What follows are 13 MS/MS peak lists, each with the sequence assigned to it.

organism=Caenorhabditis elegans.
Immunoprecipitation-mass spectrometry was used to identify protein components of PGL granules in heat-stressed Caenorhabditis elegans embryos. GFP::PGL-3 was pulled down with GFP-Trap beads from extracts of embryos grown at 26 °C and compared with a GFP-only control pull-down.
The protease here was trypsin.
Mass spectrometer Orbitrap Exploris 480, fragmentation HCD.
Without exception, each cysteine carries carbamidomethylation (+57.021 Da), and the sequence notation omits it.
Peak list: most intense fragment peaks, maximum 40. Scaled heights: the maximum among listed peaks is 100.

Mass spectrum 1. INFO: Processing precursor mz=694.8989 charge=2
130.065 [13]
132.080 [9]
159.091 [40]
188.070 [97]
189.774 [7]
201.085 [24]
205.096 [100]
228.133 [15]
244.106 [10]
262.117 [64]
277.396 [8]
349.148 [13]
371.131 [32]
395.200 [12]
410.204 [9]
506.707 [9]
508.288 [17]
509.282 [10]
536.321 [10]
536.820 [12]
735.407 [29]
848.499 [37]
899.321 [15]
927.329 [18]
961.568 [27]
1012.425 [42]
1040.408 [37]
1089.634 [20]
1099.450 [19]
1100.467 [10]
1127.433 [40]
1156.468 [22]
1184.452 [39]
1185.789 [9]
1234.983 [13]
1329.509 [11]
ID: EAVQLLQVIYGR (prob. 0.99)
Molecular formula: C63H105N17O18; Theoretical neutral mass: 1387.7823 Da; Share of listed intensity explained: 19%; Organism: Caenorhabditis elegans
Assignments:
130.065 [13] "?"
132.080 [9] "?"
159.091 [40] "?"
188.070 [97] "?"
189.774 [7] "?"
201.085 [24] "b2"
205.096 [100] "?"
228.133 [15] "?"
244.106 [10] "?"
262.117 [64] "?"
277.396 [8] "?"
349.148 [13] "?"
371.131 [32] "?"
395.200 [12] "y3"
410.204 [9] "b4-H2O"
506.707 [9] "?"
508.288 [17] "y4"
509.282 [10] "?"
536.321 [10] "?"
536.820 [12] "?"
735.407 [29] "y6"
848.499 [37] "y7"
899.321 [15] "?"
927.329 [18] "?"
961.568 [27] "y8"
1012.425 [42] "?"
1040.408 [37] "?"
1089.634 [20] "y9"
1099.450 [19] "?"
1100.467 [10] "?"
1127.433 [40] "?"
1156.468 [22] "?"
1184.452 [39] "?"
1185.789 [9] "?"
1234.983 [13] "?"
1329.509 [11] "?"

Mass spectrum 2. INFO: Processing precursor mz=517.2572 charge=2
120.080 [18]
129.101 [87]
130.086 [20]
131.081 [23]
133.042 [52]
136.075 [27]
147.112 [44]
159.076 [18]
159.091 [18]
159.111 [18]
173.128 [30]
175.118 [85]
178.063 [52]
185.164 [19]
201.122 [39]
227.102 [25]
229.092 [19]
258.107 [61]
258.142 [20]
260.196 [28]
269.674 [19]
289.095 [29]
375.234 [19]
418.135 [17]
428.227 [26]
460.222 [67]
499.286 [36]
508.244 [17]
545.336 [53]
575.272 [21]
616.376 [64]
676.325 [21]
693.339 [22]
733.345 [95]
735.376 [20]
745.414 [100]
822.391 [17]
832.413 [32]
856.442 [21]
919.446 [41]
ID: CQEAGITVR (prob. 0.99)
Molecular formula: C41H72N14O15S; Theoretical neutral mass: 1032.5022 Da; Share of listed intensity explained: 38%; Organism: Caenorhabditis elegans
Assignments:
120.080 [18] "?"
129.101 [87] "?"
130.086 [20] "?"
131.081 [23] "?"
133.042 [52] "a1"
136.075 [27] "?"
147.112 [44] "?"
159.076 [18] "?"
159.091 [18] "?"
159.111 [18] "?"
173.128 [30] "?"
175.118 [85] "y1"
178.063 [52] "?"
185.164 [19] "?"
201.122 [39] "?"
227.102 [25] "?"
229.092 [19] "?"
258.107 [61] "internal EAG"
258.142 [20] "?"
260.196 [28] "?"
269.674 [19] "?"
289.095 [29] "b2"
375.234 [19] "y3"
418.135 [17] "b3"
428.227 [26] "y8-H2O++"
460.222 [67] "?"
499.286 [36] "?"
508.244 [17] "prec-H2O++"
545.336 [53] "y5"
575.272 [21] "?"
616.376 [64] "y6"
676.325 [21] "?"
693.339 [22] "?"
733.345 [95] "?"
735.376 [20] "?"
745.414 [100] "y7"
822.391 [17] "?"
832.413 [32] "?"
856.442 [21] "y8-NH3"
919.446 [41] "?"

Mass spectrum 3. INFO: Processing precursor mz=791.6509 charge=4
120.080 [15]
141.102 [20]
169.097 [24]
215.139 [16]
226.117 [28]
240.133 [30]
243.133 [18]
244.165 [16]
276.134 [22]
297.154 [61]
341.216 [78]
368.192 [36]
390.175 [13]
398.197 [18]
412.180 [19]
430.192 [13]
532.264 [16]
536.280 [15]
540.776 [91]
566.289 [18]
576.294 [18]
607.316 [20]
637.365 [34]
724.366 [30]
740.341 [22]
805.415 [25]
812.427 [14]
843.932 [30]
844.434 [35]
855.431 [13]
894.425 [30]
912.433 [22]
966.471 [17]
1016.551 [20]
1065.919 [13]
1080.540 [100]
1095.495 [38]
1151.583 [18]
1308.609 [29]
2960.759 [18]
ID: AASEAPQASVPAPTQAPAAPAQAPQM(+15.99)APQAPPK (prob. 0.90)
Molecular formula: C137H219N39O45S; Theoretical neutral mass: 3162.5768 Da; Share of listed intensity explained: 75%; Organism: Caenorhabditis elegans
Assignments:
120.080 [15] "?"
141.102 [20] "internal AP-CO"
169.097 [24] "internal AP"
215.139 [16] "?"
226.117 [28] "internal PQ"
240.133 [30] "internal APA"
243.133 [18] "?"
244.165 [16] "y2"
276.134 [22] "?"
297.154 [61] "internal APQ"
341.216 [78] "y3"
368.192 [36] "internal APQA"
390.175 [13] "?"
398.197 [18] "?"
412.180 [19] "b5-H2O"
430.192 [13] "b5"
532.264 [16] "y10-NH3++"
536.280 [15] "internal PAAPAQ"
540.776 [91] "y10++"
566.289 [18] "internal PAPTQA"
576.294 [18] "y11++"
607.316 [20] "?"
637.365 [34] "y6"
724.366 [30] "y14++"
740.341 [22] "?"
805.415 [25] "?"
812.427 [14] "?"
843.932 [30] "y17++"
844.434 [35] "y17++ isotope"
855.431 [13] "y8"
894.425 [30] "b10-H2O"
912.433 [22] "b10"
966.471 [17] "y9-NH3"
1016.551 [20] "y10-CH4SO"
1065.919 [13] "?"
1080.540 [100] "b12"
1095.495 [38] "?"
1151.583 [18] "y11"
1308.609 [29] "?"
2960.759 [18] "?"

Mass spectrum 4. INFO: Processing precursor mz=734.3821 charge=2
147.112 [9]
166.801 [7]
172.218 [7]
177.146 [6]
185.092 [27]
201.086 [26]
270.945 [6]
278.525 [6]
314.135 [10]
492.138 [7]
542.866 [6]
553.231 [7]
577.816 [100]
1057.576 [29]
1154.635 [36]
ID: (+42.01)-AAEPPSLEELLEK (prob. 0.90)
Molecular formula: C65H106N14O24; Theoretical neutral mass: 1466.7504 Da; Share of listed intensity explained: 82%; Organism: Caenorhabditis elegans
Assignments:
147.112 [9] "y1"
166.801 [7] "?"
172.218 [7] "?"
177.146 [6] "?"
185.092 [27] "b2"
201.086 [26] "internal AE"
270.945 [6] "?"
278.525 [6] "?"
314.135 [10] "b3"
492.138 [7] "?"
542.866 [6] "?"
553.231 [7] "?"
577.816 [100] "y10++"
1057.576 [29] "y9"
1154.635 [36] "y10"

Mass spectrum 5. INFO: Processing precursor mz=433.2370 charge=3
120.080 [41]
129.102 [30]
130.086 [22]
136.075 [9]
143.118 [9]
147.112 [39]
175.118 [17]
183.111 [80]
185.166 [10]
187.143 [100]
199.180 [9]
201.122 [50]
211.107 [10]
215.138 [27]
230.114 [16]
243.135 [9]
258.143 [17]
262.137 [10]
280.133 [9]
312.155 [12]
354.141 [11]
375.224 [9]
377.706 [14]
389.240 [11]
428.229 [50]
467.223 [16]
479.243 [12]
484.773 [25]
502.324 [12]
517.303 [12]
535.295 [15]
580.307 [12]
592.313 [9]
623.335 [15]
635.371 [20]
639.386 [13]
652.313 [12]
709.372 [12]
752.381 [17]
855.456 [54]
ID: EVTLTDHLIEK (prob. 0.99)
Molecular formula: C57H96N14O20; Theoretical neutral mass: 1296.6925 Da; Share of listed intensity explained: 46%; Organism: Caenorhabditis elegans
Assignments:
120.080 [41] "?"
129.102 [30] "y1-H2O"
130.086 [22] "y1-NH3"
136.075 [9] "?"
143.118 [9] "?"
147.112 [39] "y1"
175.118 [17] "?"
183.111 [80] "?"
185.166 [10] "?"
187.143 [100] "?"
199.180 [9] "?"
201.122 [50] "a2"
211.107 [10] "b2-H2O"
215.138 [27] "?"
230.114 [16] "?"
243.135 [9] "?"
258.143 [17] "y2-H2O"
262.137 [10] "?"
280.133 [9] "?"
312.155 [12] "b3-H2O"
354.141 [11] "internal TDH"
375.224 [9] "?"
377.706 [14] "y6++"
389.240 [11] "y3"
428.229 [50] "y7++"
467.223 [16] "internal LTDH"
479.243 [12] "?"
484.773 [25] "y8++"
502.324 [12] "y4"
517.303 [12] "?"
535.295 [15] "y9++"
580.307 [12] "?"
592.313 [9] "?"
623.335 [15] "?"
635.371 [20] "?"
639.386 [13] "y5"
652.313 [12] "?"
709.372 [12] "?"
752.381 [17] "?"
855.456 [54] "y7"

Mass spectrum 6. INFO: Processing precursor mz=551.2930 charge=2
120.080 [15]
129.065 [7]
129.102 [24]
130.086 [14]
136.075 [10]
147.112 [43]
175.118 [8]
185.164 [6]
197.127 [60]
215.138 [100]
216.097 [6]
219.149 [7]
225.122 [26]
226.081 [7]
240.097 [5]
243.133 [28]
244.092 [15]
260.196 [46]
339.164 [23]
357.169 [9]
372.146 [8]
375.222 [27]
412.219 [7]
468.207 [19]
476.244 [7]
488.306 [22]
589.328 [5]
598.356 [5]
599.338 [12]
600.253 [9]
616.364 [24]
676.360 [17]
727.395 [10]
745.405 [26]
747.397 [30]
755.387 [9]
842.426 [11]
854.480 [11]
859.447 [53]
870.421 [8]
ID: ELNEQLDIK (prob. 0.99)
Molecular formula: C47H80N12O18; Theoretical neutral mass: 1100.5714 Da; Share of listed intensity explained: 69%; Organism: Caenorhabditis elegans
Assignments:
120.080 [15] "?"
129.065 [7] "?"
129.102 [24] "y1-H2O"
130.086 [14] "y1-NH3"
136.075 [10] "?"
147.112 [43] "y1"
175.118 [8] "?"
185.164 [6] "?"
197.127 [60] "?"
215.138 [100] "a2"
216.097 [6] "internal NE-CO"
219.149 [7] "?"
225.122 [26] "b2-H2O"
226.081 [7] "internal NE-H2O"
240.097 [5] "?"
243.133 [28] "b2"
244.092 [15] "internal NE"
260.196 [46] "y2"
339.164 [23] "b3-H2O"
357.169 [9] "?"
372.146 [8] "?"
375.222 [27] "y3"
412.219 [7] "?"
468.207 [19] "b4-H2O"
476.244 [7] "?"
488.306 [22] "y4"
589.328 [5] "?"
598.356 [5] "y5-H2O"
599.338 [12] "y5-NH3"
600.253 [9] "?"
616.364 [24] "y5"
676.360 [17] "?"
727.395 [10] "y6-H2O"
745.405 [26] "y6"
747.397 [30] "?"
755.387 [9] "?"
842.426 [11] "y7-NH3"
854.480 [11] "?"
859.447 [53] "y7"
870.421 [8] "?"

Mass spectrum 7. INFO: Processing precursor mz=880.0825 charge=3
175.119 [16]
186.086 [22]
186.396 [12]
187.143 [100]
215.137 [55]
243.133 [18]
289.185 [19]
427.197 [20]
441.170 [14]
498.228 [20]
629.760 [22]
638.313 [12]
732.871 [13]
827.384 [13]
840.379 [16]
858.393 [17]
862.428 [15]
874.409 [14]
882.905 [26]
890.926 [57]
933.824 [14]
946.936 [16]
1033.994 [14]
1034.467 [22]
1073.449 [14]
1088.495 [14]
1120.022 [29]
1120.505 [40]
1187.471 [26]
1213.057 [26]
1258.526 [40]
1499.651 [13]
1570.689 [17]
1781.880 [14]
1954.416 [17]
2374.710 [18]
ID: TLGQGDGTQPIAQIANNM(+15.99)DQAAHDR (prob. 0.90)
Molecular formula: C106H172N36O41S; Theoretical neutral mass: 2637.2201 Da; Share of listed intensity explained: 59%; Organism: Caenorhabditis elegans
Assignments:
175.119 [16] "y1"
186.086 [22] "internal GQ"
186.396 [12] "?"
187.143 [100] "a2"
215.137 [55] "b2"
243.133 [18] "?"
289.185 [19] "?"
427.197 [20] "y3"
441.170 [14] "?"
498.228 [20] "?"
629.760 [22] "y11++"
638.313 [12] "?"
732.871 [13] "?"
827.384 [13] "?"
840.379 [16] "b9-H2O"
858.393 [17] "b9"
862.428 [15] "?"
874.409 [14] "prec-NH3+++"
882.905 [26] "?"
890.926 [57] "y16++"
933.824 [14] "?"
946.936 [16] "?"
1033.994 [14] "y19++"
1034.467 [22] "?"
1073.449 [14] "y9"
1088.495 [14] "?"
1120.022 [29] "y21++"
1120.505 [40] "?"
1187.471 [26] "y10"
1213.057 [26] "?"
1258.526 [40] "y11"
1499.651 [13] "y13"
1570.689 [17] "y14"
1781.880 [14] "?"
1954.416 [17] "?"
2374.710 [18] "?"

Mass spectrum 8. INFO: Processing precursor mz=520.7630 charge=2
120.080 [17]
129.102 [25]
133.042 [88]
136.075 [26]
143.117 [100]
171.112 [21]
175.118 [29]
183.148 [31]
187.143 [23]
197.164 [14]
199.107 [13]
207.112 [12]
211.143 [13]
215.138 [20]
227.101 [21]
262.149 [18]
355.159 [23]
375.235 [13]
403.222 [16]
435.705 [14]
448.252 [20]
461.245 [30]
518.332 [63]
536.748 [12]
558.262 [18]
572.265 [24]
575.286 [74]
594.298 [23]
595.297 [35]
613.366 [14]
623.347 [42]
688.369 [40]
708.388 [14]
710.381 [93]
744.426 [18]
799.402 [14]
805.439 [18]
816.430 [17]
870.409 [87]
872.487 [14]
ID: GLCSTFISR (prob. 0.99)
Molecular formula: C44H73N13O14S; Theoretical neutral mass: 1039.5121 Da; Share of listed intensity explained: 43%; Organism: Caenorhabditis elegans
Assignments:
120.080 [17] "Imm-F"
129.102 [25] "?"
133.042 [88] "Imm-C(cam)"
136.075 [26] "?"
143.117 [100] "a2"
171.112 [21] "b2"
175.118 [29] "y1"
183.148 [31] "?"
187.143 [23] "?"
197.164 [14] "?"
199.107 [13] "?"
207.112 [12] "?"
211.143 [13] "?"
215.138 [20] "?"
227.101 [21] "?"
262.149 [18] "y2"
355.159 [23] "?"
375.235 [13] "y3"
403.222 [16] "?"
435.705 [14] "y7++"
448.252 [20] "?"
461.245 [30] "?"
518.332 [63] "?"
536.748 [12] "?"
558.262 [18] "?"
572.265 [24] "?"
575.286 [74] "?"
594.298 [23] "?"
595.297 [35] "?"
613.366 [14] "?"
623.347 [42] "y5"
688.369 [40] "?"
708.388 [14] "?"
710.381 [93] "y6"
744.426 [18] "?"
799.402 [14] "?"
805.439 [18] "?"
816.430 [17] "?"
870.409 [87] "y7"
872.487 [14] "?"

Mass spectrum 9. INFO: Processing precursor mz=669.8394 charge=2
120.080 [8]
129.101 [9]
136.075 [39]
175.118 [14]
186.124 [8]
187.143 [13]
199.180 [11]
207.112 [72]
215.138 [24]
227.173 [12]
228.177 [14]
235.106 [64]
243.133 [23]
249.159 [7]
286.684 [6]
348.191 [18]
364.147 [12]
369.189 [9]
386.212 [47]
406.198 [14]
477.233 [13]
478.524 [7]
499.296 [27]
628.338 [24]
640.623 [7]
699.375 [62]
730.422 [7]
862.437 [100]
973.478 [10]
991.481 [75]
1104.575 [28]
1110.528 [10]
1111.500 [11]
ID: AYLEYAELPNR (prob. 0.99)
Molecular formula: C61H91N15O19; Theoretical neutral mass: 1337.6616 Da; Share of listed intensity explained: 84%; Organism: Caenorhabditis elegans
Assignments:
120.080 [8] "?"
129.101 [9] "?"
136.075 [39] "Imm-Y"
175.118 [14] "y1"
186.124 [8] "?"
187.143 [13] "?"
199.180 [11] "?"
207.112 [72] "a2"
215.138 [24] "internal LE-CO"
227.173 [12] "?"
228.177 [14] "?"
235.106 [64] "b2"
243.133 [23] "internal LE"
249.159 [7] "?"
286.684 [6] "?"
348.191 [18] "b3"
364.147 [12] "internal EYA"
369.189 [9] "y3-NH3"
386.212 [47] "y3"
406.198 [14] "internal YLE"
477.233 [13] "b4"
478.524 [7] "?"
499.296 [27] "y4"
628.338 [24] "y5"
640.623 [7] "?"
699.375 [62] "y6"
730.422 [7] "?"
862.437 [100] "y7"
973.478 [10] "y8-H2O"
991.481 [75] "y8"
1104.575 [28] "y9"
1110.528 [10] "?"
1111.500 [11] "?"

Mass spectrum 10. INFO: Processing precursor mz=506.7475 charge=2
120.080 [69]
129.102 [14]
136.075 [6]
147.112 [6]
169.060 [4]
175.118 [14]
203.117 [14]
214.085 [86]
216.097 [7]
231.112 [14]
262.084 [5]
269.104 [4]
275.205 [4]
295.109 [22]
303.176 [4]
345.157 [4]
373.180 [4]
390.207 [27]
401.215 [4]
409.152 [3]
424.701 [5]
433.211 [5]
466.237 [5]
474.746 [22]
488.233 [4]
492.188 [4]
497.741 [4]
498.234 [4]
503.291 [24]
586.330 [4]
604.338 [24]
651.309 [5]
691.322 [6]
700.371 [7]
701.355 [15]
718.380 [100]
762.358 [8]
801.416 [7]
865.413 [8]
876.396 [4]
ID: FM(+15.99)NTISQR (prob. 0.99)
Molecular formula: C42H69N13O14S; Theoretical neutral mass: 1011.4808 Da; Share of listed intensity explained: 70%; Organism: Caenorhabditis elegans
Assignments:
120.080 [69] "Imm-F"
129.102 [14] "?"
136.075 [6] "?"
147.112 [6] "?"
169.060 [4] "?"
175.118 [14] "y1"
203.117 [14] "?"
214.085 [86] "?"
216.097 [7] "internal NT"
231.112 [14] "b2-CH4SO"
262.084 [5] "internal M(+15.99)N"
269.104 [4] "?"
275.205 [4] "?"
295.109 [22] "b2"
303.176 [4] "y2"
345.157 [4] "?"
373.180 [4] "y3-NH3"
390.207 [27] "y3"
401.215 [4] "y7-CH4SO++"
409.152 [3] "b3"
424.701 [5] "y7-NH3++"
433.211 [5] "y7++"
466.237 [5] "?"
474.746 [22] "prec-CH4SO++"
488.233 [4] "?"
492.188 [4] "b4-H2O"
497.741 [4] "prec-H2O++"
498.234 [4] "prec-NH3++"
503.291 [24] "y4"
586.330 [4] "y5-H2O"
604.338 [24] "y5"
651.309 [5] "?"
691.322 [6] "?"
700.371 [7] "y6-H2O"
701.355 [15] "y6-NH3"
718.380 [100] "y6"
762.358 [8] "?"
801.416 [7] "y7-CH4SO"
865.413 [8] "y7"
876.396 [4] "?"

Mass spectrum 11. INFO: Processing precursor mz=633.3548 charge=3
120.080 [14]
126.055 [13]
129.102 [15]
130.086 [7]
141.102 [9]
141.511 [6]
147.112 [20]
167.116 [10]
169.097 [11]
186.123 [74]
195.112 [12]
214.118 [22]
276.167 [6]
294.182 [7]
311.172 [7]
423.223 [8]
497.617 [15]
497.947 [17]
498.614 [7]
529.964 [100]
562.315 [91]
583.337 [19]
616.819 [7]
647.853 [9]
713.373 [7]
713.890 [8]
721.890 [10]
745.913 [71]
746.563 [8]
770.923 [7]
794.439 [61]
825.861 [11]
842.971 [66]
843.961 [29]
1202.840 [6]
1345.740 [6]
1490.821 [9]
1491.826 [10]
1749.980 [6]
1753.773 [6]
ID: NVPPPVEPPRAPQSTAIK (prob. 0.90)
Molecular formula: C85H140N24O25; Theoretical neutral mass: 1897.0421 Da; Share of listed intensity explained: 77%; Organism: Caenorhabditis elegans
Assignments:
120.080 [14] "?"
126.055 [13] "?"
129.102 [15] "y1-H2O"
130.086 [7] "y1-NH3"
141.102 [9] "internal AP-CO"
141.511 [6] "?"
147.112 [20] "y1"
167.116 [10] "internal PP-CO"
169.097 [11] "internal AP"
186.123 [74] "a2"
195.112 [12] "internal PP"
214.118 [22] "b2"
276.167 [6] "?"
294.182 [7] "internal VPP"
311.172 [7] "b3"
423.223 [8] "internal PPVE"
497.617 [15] "?"
497.947 [17] "?"
498.614 [7] "?"
529.964 [100] "y15+++"
562.315 [91] "y16+++"
583.337 [19] "y11++"
616.819 [7] "?"
647.853 [9] "y12++"
713.373 [7] "?"
713.890 [8] "?"
721.890 [10] "?"
745.913 [71] "y14++"
746.563 [8] "?"
770.923 [7] "?"
794.439 [61] "y15++"
825.861 [11] "?"
842.971 [66] "y16++"
843.961 [29] "?"
1202.840 [6] "?"
1345.740 [6] "?"
1490.821 [9] "y14"
1491.826 [10] "y14 isotope"
1749.980 [6] "?"
1753.773 [6] "?"

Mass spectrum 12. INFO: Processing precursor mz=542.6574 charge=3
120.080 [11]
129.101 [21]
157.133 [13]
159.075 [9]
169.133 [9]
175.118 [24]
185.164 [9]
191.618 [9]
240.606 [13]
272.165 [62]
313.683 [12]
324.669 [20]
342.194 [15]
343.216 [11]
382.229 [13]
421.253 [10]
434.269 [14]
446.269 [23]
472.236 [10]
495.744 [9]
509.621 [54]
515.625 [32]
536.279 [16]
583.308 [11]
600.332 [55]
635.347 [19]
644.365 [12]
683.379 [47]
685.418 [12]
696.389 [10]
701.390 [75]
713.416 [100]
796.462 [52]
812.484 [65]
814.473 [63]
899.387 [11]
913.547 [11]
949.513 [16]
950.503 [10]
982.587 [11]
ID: KLTEQIVIGTPGITR (prob. 0.99)
Molecular formula: C72H128N20O22; Theoretical neutral mass: 1624.9512 Da; Share of listed intensity explained: 68%; Organism: Caenorhabditis elegans
Assignments:
120.080 [11] "?"
129.101 [21] "?"
157.133 [13] "?"
159.075 [9] "internal GT"
169.133 [9] "?"
175.118 [24] "y1"
185.164 [9] "?"
191.618 [9] "?"
240.606 [13] "?"
272.165 [62] "y5++"
313.683 [12] "y6-H2O++"
324.669 [20] "?"
342.194 [15] "y7-H2O++"
343.216 [11] "?"
382.229 [13] "?"
421.253 [10] "?"
434.269 [14] "?"
446.269 [23] "y4"
472.236 [10] "internal LTEQ"
495.744 [9] "?"
509.621 [54] "?"
515.625 [32] "?"
536.279 [16] "?"
583.308 [11] "b5-NH3"
600.332 [55] "b5"
635.347 [19] "?"
644.365 [12] "y6"
683.379 [47] "y7-H2O"
685.418 [12] "a6"
696.389 [10] "b6-NH3"
701.390 [75] "y7"
713.416 [100] "b6"
796.462 [52] "y8-H2O"
812.484 [65] "b7"
814.473 [63] "y8"
899.387 [11] "?"
913.547 [11] "y9"
949.513 [16] "?"
950.503 [10] "?"
982.587 [11] "b9"

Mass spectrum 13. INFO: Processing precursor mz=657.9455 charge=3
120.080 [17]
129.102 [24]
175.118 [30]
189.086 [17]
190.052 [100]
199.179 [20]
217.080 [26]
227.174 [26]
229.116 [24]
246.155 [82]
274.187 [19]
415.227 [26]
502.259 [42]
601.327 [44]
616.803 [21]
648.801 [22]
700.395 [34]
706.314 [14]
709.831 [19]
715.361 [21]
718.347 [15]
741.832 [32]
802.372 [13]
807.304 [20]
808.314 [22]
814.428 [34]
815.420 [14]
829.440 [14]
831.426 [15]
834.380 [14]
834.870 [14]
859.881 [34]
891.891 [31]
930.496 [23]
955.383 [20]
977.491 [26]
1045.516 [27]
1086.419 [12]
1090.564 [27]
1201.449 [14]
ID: (+42.01)-M(+15.99)DGQADGM(+15.99)FIDRAEDAR (prob. 0.90)
Molecular formula: C78H122N24O32S2; Theoretical neutral mass: 1970.8098 Da; Share of listed intensity explained: 41%; Organism: Caenorhabditis elegans
Assignments:
120.080 [17] "Imm-F"
129.102 [24] "?"
175.118 [30] "y1"
189.086 [17] "?"
190.052 [100] "b1"
199.179 [20] "?"
217.080 [26] "?"
227.174 [26] "?"
229.116 [24] "?"
246.155 [82] "y2"
274.187 [19] "?"
415.227 [26] "?"
502.259 [42] "?"
601.327 [44] "?"
616.803 [21] "y11-CH4SO++"
648.801 [22] "y11++"
700.395 [34] "?"
706.314 [14] "y12++"
709.831 [19] "y13-CH4SO++"
715.361 [21] "?"
718.347 [15] "?"
741.832 [32] "y13++"
802.372 [13] "y15-CH4SO++"
807.304 [20] "?"
808.314 [22] "?"
814.428 [34] "?"
815.420 [14] "?"
829.440 [14] "?"
831.426 [15] "?"
834.380 [14] "y15++"
834.870 [14] "?"
859.881 [34] "y16-CH4SO++"
891.891 [31] "y16++"
930.496 [23] "?"
955.383 [20] "?"
977.491 [26] "?"
1045.516 [27] "?"
1086.419 [12] "?"
1090.564 [27] "?"
1201.449 [14] "?"